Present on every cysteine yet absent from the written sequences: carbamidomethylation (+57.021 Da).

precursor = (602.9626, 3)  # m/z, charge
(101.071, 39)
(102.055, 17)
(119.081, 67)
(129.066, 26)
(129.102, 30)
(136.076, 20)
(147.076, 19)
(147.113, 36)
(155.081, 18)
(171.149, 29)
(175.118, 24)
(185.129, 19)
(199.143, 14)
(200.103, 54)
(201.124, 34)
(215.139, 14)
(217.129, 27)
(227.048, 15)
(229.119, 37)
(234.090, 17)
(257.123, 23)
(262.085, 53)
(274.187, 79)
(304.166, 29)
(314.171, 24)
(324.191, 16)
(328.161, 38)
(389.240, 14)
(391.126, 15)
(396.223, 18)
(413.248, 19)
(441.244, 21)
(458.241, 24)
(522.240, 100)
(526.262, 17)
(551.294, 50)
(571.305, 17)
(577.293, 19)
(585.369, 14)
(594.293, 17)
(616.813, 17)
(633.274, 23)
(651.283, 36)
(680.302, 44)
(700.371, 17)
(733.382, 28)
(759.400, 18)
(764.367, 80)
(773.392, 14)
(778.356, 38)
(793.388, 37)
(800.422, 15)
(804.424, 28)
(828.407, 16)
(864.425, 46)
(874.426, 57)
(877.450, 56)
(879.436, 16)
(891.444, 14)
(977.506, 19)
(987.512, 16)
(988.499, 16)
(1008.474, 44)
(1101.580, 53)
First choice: TCEALMPLIHDHDVR (very high, 99%)
Modifications: only the fixed ones | Calculated mass: 1805.8553 Da | Mass error: +5.9 ppm | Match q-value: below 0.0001 | Precursor neutral mass: 1805.866 Da
Peak annotations:
175.118 → y1 +R
274.187 → y2 +V
778.356 → y6
891.444 → y7 +I
1101.580 → y9 +PL
551.294 → y9²⁺
616.813 → y10²⁺ +M
773.392 → y13²⁺ +EAL
262.085 → b2 +TC
391.126 → b3 +E
234.090 → a2
314.171 → int EAL
102.055 → imm. E
Probably mixed in: AGAQLLEPMM(+15.99)K, charge 2, m/z 602.81; its peaks: b2 129.066, y1 147.113, b3 200.103, b4 328.161, b5 441.244, y4 522.240, y5 651.283, y6 764.367, y7 877.450

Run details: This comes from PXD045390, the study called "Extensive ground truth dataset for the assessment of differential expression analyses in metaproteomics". The digesting enzyme was trypsin. The instrument in this experiment was Orbitrap Exploris 480; ions were fragmented by HCD.